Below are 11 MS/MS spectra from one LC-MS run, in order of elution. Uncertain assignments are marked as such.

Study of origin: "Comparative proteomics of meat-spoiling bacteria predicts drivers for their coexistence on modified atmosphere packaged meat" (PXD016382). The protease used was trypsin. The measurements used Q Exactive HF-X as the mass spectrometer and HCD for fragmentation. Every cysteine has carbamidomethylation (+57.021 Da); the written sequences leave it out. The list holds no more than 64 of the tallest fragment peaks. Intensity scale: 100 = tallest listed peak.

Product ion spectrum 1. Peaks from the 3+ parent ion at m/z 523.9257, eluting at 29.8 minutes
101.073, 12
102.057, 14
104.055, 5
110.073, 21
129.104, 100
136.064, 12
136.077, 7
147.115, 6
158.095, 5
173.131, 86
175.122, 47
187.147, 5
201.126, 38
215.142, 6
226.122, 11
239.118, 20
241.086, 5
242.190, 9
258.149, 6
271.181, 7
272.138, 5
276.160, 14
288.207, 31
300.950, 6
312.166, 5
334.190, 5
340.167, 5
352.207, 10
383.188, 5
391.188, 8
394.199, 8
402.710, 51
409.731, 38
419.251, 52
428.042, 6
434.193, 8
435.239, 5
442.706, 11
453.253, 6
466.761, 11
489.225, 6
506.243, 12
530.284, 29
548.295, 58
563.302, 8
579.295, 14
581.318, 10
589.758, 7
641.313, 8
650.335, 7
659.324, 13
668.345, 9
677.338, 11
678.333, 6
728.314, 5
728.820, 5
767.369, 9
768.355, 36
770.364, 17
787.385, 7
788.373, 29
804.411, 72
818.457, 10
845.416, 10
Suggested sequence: LTHTQSN[Ammonia-loss]QEEMLR
Confidence: low, 45%
Other possibilities: LTHTQSNQ[Ammonia-loss]EEMLR, very low, 30%
The fragments leave the site open.
Ion assignments for the leading candidate: Imm-Q (101.073) | Imm-E (102.057) | Imm-M (104.055) | Imm-H (110.073) | y1-NH3 (158.095) | y1 (175.122) | a2 (187.147) | b2 (215.142) | y2-NH3 (271.181) | y2 (288.207) | b3-H2O (334.190) | int. THT (340.167) | b3 (352.207) | b7^2+ (383.188) | y6-H2O^2+ (394.199) | y3 (419.251) | b4-H2O (435.239) | y7-H2O^2+ (442.706) | b4 (453.253) | y4-H2O (530.284) | y4 (548.295) | b5-H2O (563.302) | b5 (581.318) | b6-H2O (650.335) | y5-H2O (659.324) | b6 (668.345) | y5 (677.338) | y6-H2O (787.385) | y6-NH3 (788.373)

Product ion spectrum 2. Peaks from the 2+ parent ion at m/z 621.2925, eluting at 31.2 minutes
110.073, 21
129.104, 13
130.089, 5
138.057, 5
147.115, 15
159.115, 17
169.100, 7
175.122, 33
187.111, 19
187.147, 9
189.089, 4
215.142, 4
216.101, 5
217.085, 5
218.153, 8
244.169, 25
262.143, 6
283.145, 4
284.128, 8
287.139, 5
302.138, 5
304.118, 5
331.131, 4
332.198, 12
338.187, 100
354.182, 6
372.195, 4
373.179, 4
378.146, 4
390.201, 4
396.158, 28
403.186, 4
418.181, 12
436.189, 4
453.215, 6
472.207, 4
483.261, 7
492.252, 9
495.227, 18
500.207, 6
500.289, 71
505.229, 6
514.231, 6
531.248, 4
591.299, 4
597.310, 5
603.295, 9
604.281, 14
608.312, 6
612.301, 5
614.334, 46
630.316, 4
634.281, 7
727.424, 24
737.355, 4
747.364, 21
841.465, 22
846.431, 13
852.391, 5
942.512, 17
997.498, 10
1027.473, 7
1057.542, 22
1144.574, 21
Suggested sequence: T[Formyl]EHVIEDQDK
Confidence: low, 45%
Other possibilities: [Formyl]-TEHVIEDQDK, low, 40%
The fragments leave the site open.
Source protein: Pyruvate kinase (pyk, A0A1D2LXA8)
Ion assignments for the leading candidate: Imm-H (110.073) | y1-H2O (129.104) | y1-NH3 (130.089) | y1 (147.115) | y2 (262.143) | y3-H2O (372.195) | y3-NH3 (373.179) | b3-H2O (378.146) | y3 (390.201) | b3 (396.158) | y8^2+ (492.252) | b4 (495.227) | y4 (505.229) | b5 (608.312) | y5 (634.281) | b6 (737.355) | y6 (747.364) | y7 (846.431) | b7 (852.391)

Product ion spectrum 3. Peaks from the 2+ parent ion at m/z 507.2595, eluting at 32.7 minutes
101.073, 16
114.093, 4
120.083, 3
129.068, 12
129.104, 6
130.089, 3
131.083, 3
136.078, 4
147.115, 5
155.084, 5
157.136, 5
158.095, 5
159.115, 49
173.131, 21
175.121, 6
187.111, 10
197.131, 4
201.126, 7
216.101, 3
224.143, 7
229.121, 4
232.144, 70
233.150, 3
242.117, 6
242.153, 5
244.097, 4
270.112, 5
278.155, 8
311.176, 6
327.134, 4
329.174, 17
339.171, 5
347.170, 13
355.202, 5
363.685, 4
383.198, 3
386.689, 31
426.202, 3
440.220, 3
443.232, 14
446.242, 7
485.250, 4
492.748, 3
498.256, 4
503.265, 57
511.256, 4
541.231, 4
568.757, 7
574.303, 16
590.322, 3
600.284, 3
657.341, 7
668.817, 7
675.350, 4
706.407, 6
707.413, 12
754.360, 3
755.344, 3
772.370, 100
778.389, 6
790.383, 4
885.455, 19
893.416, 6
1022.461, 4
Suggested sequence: GALD[Dehydrated]TAGVDGR
Confidence: high, 85%
Other possibilities: GALDT[Dehydrated]AGVDGR, very low, 5%
The fragments leave the site open.
Cleavages seen: 9 of 10 | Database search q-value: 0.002
Ion assignments for the leading candidate: a2 (101.073) | b2 (129.068) | y1-NH3 (158.095) | y1 (175.121) | b3-H2O (224.143) | y2 (232.144) | b3 (242.153) | int. D[Dehydrated]TA (270.112) | a4 (311.176) | int. D[Dehydrated]TAG (327.134) | y7-H2O^2+ (329.174) | b4 (339.171) | y3 (347.170) | int. ALD[Dehydrated]T (383.198) | y8^2+ (386.689) | b5 (440.220) | y9^2+ (443.232) | y4 (446.242) | y5-H2O (485.250) | precursor-H2O^2+ (498.256) | y5 (503.265) | b6 (511.256) | y6 (574.303) | y7-H2O (657.341) | y7 (675.350) | y8-H2O (754.360) | y8-NH3 (755.344) | y8 (772.370) | y9 (885.455)

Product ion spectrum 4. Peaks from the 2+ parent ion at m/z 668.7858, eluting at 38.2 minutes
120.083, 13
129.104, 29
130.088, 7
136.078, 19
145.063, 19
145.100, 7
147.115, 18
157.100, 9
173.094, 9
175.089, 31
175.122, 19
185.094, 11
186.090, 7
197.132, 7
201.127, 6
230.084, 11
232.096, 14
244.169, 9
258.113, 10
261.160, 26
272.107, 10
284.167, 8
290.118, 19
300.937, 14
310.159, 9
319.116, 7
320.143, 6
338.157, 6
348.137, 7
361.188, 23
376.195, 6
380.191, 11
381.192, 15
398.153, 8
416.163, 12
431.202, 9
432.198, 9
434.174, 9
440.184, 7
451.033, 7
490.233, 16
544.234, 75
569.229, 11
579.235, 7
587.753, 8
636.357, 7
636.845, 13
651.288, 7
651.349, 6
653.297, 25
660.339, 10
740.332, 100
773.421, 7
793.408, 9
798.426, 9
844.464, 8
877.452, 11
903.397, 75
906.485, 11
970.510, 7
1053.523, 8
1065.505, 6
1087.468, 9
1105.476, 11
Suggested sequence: SGSW[Oxidation]YSYEGER
Confidence: high, 90%
Cleavages seen: 8 of 10 | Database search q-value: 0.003 | Source protein: Protein RecA (recA, A0A1D2LR48)
Ion assignments: Imm-Y (136.078) | b2 (145.063) | y1 (175.122) | b3 (232.096) | int. SW[Oxidation]-H2O (272.107) | int. SW[Oxidation] (290.118) | y3 (361.188) | b4-H2O (416.163) | b4 (434.174) | y4 (490.233) | y8-H2O^2+ (544.234) | y9-H2O^2+ (587.753) | y5 (653.297) | y6 (740.332) | y7 (903.397) | y8-H2O (1087.468) | y8 (1105.476)

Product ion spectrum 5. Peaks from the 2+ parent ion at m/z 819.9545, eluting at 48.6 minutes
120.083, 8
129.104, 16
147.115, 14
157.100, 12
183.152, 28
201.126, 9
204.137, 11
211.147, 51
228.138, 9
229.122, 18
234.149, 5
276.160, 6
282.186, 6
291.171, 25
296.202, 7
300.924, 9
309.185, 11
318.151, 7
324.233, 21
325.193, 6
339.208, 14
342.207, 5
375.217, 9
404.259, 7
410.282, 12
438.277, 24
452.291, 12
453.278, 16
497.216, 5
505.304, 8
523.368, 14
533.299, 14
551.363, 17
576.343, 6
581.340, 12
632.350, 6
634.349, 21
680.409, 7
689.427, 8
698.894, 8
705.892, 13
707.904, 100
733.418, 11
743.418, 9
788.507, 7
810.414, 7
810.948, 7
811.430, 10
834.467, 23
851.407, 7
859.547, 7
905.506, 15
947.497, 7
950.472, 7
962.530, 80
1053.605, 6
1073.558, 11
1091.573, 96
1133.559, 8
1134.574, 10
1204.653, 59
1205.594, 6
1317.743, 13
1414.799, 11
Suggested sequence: VELEN[Deamidated]GHAVLATISGK
Confidence: high, 95%
Cleavages seen: 10 of 15 | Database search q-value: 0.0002 | Source protein: Translation initiation factor IF-1 (infA, A0A1D2KUH5)
Ion assignments: y1-H2O (129.104) | y1 (147.115) | a2 (201.126) | y2 (204.137) | b2 (229.122) | y3 (291.171) | b3 (342.207) | y4 (404.259) | y5 (505.304) | y6 (576.343) | y7 (689.427) | y14^2+ (705.892) | precursor-H2O^2+ (810.948) | precursor-NH3^2+ (811.430) | b8 (851.407) | b9 (950.472)

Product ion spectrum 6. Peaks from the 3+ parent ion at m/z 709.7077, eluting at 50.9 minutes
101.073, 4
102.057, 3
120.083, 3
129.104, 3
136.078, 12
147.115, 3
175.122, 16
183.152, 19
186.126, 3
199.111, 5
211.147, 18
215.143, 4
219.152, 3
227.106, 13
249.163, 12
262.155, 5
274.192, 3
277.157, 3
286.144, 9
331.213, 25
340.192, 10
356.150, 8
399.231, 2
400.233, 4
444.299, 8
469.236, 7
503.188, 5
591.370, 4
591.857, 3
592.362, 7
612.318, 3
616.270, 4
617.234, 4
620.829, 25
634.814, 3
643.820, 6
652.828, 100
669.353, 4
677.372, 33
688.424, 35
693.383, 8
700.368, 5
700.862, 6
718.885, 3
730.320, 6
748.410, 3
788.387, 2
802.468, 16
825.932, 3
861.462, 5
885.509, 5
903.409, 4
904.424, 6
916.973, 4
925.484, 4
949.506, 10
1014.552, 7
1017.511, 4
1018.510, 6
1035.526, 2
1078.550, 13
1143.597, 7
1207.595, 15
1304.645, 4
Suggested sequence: YLQADVVFEGDKVTVDATR isolated at M+1
Confidence: low, 50%
Ion assignments: Imm-Q (101.073) | Imm-E (102.057) | Imm-F (120.083) | Imm-Y (136.078) | y1 (175.122) | a2 (249.163) | b2 (277.157) | y12^2+ (669.353) | y13^2+ (718.885) | y15^2+ (825.932) | y16^2+ (861.462) | b17-H2O^2+ (916.973) | y17^2+ (925.484)

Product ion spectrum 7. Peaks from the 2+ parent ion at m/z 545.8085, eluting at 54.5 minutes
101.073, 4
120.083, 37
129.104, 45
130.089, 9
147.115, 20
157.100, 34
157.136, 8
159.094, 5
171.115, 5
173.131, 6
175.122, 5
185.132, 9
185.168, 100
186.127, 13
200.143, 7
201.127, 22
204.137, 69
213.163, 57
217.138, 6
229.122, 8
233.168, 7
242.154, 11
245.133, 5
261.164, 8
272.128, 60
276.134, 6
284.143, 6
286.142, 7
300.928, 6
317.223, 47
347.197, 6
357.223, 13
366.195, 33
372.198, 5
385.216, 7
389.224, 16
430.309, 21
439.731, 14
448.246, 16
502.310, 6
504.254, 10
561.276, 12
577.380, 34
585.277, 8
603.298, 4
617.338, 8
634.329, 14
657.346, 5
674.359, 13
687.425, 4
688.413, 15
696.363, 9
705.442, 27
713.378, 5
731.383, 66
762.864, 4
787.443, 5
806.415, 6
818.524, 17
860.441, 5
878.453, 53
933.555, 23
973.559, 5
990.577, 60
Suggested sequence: VIFPWTAEK
Confidence: very high, 99%
Cleavages seen: 6 of 8 | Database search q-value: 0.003 | Source protein: Glutamine synthetase (glnA, A0A1D2LWE1)
Ion assignments: Imm-F (120.083) | y1-H2O (129.104) | y1-NH3 (130.089) | y1 (147.115) | Imm-W (159.094) | a2 (185.168) | b2 (213.163) | y3 (347.197) | y6^2+ (366.195) | y7^2+ (439.731) | y4 (448.246) | int. PWTAE (585.277) | y5 (634.329) | y6-H2O (713.378) | y6 (731.383) | y7-H2O (860.441) | y7 (878.453)

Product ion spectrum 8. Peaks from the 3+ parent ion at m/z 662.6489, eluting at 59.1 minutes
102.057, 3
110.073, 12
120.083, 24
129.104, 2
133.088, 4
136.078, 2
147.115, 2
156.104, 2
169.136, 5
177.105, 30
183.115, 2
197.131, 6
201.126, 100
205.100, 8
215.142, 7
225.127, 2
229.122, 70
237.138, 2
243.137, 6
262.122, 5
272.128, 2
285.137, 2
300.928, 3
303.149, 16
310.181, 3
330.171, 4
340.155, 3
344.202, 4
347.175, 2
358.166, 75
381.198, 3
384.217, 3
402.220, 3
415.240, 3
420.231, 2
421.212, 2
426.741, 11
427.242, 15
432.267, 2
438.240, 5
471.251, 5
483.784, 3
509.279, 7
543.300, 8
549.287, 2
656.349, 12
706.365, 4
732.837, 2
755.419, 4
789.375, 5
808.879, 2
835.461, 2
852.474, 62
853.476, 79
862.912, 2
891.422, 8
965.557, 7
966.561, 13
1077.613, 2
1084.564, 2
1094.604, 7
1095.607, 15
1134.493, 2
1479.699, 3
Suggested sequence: GFGFIEREDGDDVFVHF
Confidence: high, 90%
Cleavages seen: 7 of 16 | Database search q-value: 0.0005 | Source protein: Cold-shock protein (cspC, A0A1D2KNC0)
Ion assignments: Imm-E (102.057) | Imm-H (110.073) | Imm-F (120.083) | a2 (177.105) | b2 (205.100) | b3 (262.122) | y2-H2O (285.137) | y2 (303.149) | y3 (402.220) | y4 (549.287) | y12^2+ (732.837) | y13^2+ (789.375) | y14^2+ (862.912) | y15^2+ (891.422)

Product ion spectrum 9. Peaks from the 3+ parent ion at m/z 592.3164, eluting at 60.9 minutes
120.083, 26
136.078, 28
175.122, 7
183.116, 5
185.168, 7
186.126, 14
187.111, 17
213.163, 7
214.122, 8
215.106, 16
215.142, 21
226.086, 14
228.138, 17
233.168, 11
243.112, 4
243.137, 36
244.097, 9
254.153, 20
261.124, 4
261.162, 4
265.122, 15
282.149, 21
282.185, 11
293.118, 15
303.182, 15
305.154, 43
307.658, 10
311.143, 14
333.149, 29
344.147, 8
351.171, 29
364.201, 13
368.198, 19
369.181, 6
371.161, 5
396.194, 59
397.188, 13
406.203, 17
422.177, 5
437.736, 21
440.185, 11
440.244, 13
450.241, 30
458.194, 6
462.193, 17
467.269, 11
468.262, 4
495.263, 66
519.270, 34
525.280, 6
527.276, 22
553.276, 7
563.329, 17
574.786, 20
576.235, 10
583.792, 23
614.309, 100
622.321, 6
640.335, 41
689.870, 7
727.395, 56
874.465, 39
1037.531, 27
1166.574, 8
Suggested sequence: no confident match

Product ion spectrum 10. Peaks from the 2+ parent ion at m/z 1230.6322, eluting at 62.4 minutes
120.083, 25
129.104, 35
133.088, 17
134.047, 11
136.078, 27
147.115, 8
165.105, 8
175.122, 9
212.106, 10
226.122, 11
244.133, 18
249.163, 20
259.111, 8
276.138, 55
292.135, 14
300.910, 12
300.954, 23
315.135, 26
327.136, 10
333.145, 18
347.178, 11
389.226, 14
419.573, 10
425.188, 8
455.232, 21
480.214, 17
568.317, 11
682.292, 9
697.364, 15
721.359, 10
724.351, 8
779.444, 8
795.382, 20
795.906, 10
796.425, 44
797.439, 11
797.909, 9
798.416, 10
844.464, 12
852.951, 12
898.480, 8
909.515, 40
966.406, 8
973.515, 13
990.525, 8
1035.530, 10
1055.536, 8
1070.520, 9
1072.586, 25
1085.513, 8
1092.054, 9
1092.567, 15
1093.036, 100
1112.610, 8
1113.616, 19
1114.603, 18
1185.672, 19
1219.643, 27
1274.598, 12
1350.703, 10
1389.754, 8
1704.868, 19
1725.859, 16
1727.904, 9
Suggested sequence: LYPNDKIEVIGFGEYQIFQAD isolated at M+1
Confidence: very high, 99%
Cleavages seen: 10 of 20 | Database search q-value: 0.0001
Ion assignments: Imm-F (120.083) | y1 (134.047) | Imm-Y (136.078) | a2 (249.163) | y3-H2O (315.135) | int. PND (327.136) | y3 (333.145) | int. FQA (347.178) | int. QIF (389.226) | int. PNDK (455.232) | y4 (480.214) | int. PNDKI (568.317) | int. PNDKIE (697.364) | y6 (721.359) | b7 (844.464) | b8 (973.515) | b17^2+ (990.525) | b18-NH3^2+ (1055.536) | b9 (1072.586) | y19^2+ (1092.054) | b10 (1185.672) | y11 (1274.598) | b12 (1389.754)

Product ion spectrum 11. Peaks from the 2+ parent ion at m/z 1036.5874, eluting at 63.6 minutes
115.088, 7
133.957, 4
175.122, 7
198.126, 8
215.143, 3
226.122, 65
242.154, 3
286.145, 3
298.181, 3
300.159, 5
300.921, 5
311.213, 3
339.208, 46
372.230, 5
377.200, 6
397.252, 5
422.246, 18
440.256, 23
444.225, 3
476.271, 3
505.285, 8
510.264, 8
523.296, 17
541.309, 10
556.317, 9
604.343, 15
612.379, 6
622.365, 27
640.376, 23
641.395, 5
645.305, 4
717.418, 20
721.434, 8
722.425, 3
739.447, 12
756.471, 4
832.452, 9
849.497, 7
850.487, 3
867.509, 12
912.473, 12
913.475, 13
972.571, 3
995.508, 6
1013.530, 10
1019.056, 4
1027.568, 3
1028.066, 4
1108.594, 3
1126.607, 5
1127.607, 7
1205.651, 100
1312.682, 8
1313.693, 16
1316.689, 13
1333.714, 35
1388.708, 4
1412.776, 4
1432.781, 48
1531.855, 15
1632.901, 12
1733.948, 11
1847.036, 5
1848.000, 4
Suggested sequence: PQLTTVVQPLYDIGAVAMR
Confidence: high, 90%
Cleavages seen: 14 of 18 | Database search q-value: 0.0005 | Source protein: Catabolite control protein A (ccpA, A0A1D2KYW2)
Ion assignments: y1 (175.122) | a2 (198.126) | int. LT (215.143) | b2 (226.122) | int. QL (242.154) | int. DIG (286.145) | a3 (311.213) | b3 (339.208) | y3 (377.200) | b4-H2O (422.246) | b4 (440.256) | y4 (476.271) | b5-H2O (523.296) | b5 (541.309) | a6 (612.379) | b6-H2O (622.365) | b6 (640.376) | y7 (717.418) | b7-H2O (721.434) | b7-NH3 (722.425) | b7 (739.447) | y8 (832.452) | b8-H2O (849.497) | b8-NH3 (850.487) | b8 (867.509) | y9 (995.508) | precursor-H2O^2+ (1027.568) | precursor-NH3^2+ (1028.066) | y10 (1108.594) | y11 (1205.651) | y12-NH3 (1316.689) | y12 (1333.714) | y13 (1432.781) | y14 (1531.855) | y15 (1632.901) | y16 (1733.948) | y17 (1847.036)